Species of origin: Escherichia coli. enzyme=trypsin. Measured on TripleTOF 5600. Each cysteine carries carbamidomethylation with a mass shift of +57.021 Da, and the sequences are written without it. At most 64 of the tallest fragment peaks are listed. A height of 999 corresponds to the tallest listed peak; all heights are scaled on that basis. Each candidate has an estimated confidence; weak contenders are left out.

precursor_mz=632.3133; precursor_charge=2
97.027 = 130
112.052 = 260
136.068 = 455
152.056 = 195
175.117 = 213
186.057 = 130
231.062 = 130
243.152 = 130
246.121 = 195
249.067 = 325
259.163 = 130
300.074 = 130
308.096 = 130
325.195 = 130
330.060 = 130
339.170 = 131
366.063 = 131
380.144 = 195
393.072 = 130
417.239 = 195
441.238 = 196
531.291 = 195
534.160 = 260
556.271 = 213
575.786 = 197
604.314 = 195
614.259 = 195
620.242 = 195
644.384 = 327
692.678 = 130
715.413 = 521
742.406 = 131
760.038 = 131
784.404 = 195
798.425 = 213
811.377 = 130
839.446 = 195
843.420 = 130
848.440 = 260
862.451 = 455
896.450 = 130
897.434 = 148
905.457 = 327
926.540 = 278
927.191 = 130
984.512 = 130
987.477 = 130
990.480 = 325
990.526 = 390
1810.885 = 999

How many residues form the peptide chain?
10 residues.

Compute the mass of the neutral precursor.
Computed: 1262.612 Da. Method: (m/z − 1.00728) × 2.

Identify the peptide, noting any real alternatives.
LCQM(+15.99)AINELR [near certain]

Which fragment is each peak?
  175.12 y1
  417.24 y3
  531.29 y4
  620.24 b5
  644.38 y5
  715.41 y6
  862.45 y7

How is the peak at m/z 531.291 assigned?
You are looking at y4 at m/z 531.291, which corresponds to the last 4 residues (NELR), charge 1+.

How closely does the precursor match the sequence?
Taking 632.3128 as the calculated m/z, the error equals +0.7 ppm.

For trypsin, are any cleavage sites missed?
Missed sites: 0.